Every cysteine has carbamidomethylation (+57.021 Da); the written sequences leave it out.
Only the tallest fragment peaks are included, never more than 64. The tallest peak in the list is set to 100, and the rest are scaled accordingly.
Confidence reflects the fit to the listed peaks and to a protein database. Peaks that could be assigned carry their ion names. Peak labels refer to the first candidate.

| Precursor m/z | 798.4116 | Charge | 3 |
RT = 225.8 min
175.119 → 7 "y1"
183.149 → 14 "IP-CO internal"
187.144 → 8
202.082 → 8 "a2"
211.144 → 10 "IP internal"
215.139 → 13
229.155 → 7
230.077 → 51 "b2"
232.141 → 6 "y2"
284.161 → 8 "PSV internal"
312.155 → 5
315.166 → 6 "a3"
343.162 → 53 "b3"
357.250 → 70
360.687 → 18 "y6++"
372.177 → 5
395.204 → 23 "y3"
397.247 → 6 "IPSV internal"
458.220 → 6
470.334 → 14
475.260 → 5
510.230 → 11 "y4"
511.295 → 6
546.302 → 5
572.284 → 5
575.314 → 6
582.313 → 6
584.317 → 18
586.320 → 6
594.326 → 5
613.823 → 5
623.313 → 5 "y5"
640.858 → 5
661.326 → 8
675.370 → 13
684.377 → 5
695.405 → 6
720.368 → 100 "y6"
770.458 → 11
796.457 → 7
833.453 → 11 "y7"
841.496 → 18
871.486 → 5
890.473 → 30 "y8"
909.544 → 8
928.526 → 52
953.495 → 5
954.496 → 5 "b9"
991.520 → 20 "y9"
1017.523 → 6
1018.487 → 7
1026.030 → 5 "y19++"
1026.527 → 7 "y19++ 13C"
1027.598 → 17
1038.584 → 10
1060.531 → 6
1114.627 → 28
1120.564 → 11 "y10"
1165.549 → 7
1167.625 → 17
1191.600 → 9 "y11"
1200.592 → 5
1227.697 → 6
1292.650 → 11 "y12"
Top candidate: NDIPSVLNTFTAETGLPIDYGR
Reliability: probable, 90%
Other contenders: none
Molecular formula: C106H165N27O36; Monoisotopic mass: 2392.1911 Da; Mass error: +9.1 ppm; Share of listed intensity explained: 49%; Cleavages seen: 15 of 21
Looks chimeric with: LTDQKPLLEELSVSANWLPLK/3 at m/z 798.79, with b2 215.139, y3 357.250, y4 470.334, b5 586.320, y6 770.458, b7 796.457, y7 841.496, b8 909.544, y8 928.526, y9 1027.598, b9 1038.584, y10 1114.627, b10 1167.625

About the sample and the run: Sample conditions: organism: Synechococcus; treatment: cyanophage infection. Peptides were produced with trypsin as the protease. The spectra come from Q Exactive, and fragmentation was by HCD.